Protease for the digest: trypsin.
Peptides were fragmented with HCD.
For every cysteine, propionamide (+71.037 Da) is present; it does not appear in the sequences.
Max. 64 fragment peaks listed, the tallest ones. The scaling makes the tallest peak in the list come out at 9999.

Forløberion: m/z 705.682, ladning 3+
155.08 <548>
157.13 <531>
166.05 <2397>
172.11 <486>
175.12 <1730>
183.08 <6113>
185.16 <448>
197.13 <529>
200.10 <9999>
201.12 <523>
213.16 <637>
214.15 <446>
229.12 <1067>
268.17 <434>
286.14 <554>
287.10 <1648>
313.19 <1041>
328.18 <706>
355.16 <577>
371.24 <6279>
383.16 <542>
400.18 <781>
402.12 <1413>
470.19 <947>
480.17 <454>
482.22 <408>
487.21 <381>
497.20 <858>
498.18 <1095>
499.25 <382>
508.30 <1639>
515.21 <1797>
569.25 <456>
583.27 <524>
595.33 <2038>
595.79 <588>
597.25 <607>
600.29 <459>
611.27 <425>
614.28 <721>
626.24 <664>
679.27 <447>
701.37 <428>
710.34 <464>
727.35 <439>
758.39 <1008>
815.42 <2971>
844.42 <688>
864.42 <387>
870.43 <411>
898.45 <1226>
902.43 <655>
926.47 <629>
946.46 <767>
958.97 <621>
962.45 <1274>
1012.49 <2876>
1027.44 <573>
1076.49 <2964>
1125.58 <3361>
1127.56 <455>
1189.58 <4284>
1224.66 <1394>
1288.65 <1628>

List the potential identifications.
#1 AQLDGNDLVLNM[Oxidation]GYSHPVR 0.99

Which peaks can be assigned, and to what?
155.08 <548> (none)
157.13 <531> (none)
166.05 <2397> (none)
172.11 <486> (a(2))
175.12 <1730> (y(1))
183.08 <6113> (b(2)-NH3)
185.16 <448> (internal LV-CO)
197.13 <529> (internal PV)
200.10 <9999> (b(2))
201.12 <523> (internal LD-CO)
213.16 <637> (internal LV)
214.15 <446> (none)
229.12 <1067> (internal LD)
268.17 <434> (none)
286.14 <554> (internal LDG)
287.10 <1648> (internal DGN)
313.19 <1041> (b(3))
328.18 <706> (internal DLV)
355.16 <577> (none)
371.24 <6279> (y(3))
383.16 <542> (none)
400.18 <781> (internal LDGN)
402.12 <1413> (internal DGND)
470.19 <947> (none)
480.17 <454> (none)
482.22 <408> (none)
487.21 <381> (none)
497.20 <858> (none)
498.18 <1095> (none)
499.25 <382> (none)
508.30 <1639> (y(4))
515.21 <1797> (none)
569.25 <456> (none)
583.27 <524> (none)
595.33 <2038> (y(5))
595.79 <588> (none)
597.25 <607> (none)
600.29 <459> (none)
611.27 <425> (none)
614.28 <721> (none)
626.24 <664> (none)
679.27 <447> (none)
701.37 <428> (y(12)++)
710.34 <464> (none)
727.35 <439> (none)
758.39 <1008> (y(6))
815.42 <2971> (y(7))
844.42 <688> (none)
864.42 <387> (none)
870.43 <411> (none)
898.45 <1226> (y(8)-CH4SO)
902.43 <655> (none)
926.47 <629> (none)
946.46 <767> (none)
958.97 <621> (none)
962.45 <1274> (y(8))
1012.49 <2876> (y(9)-CH4SO)
1027.44 <573> (none)
1076.49 <2964> (y(9))
1125.58 <3361> (y(10)-CH4SO)
1127.56 <455> (none)
1189.58 <4284> (y(10))
1224.66 <1394> (none)
1288.65 <1628> (y(11))

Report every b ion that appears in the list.
b2 and b3.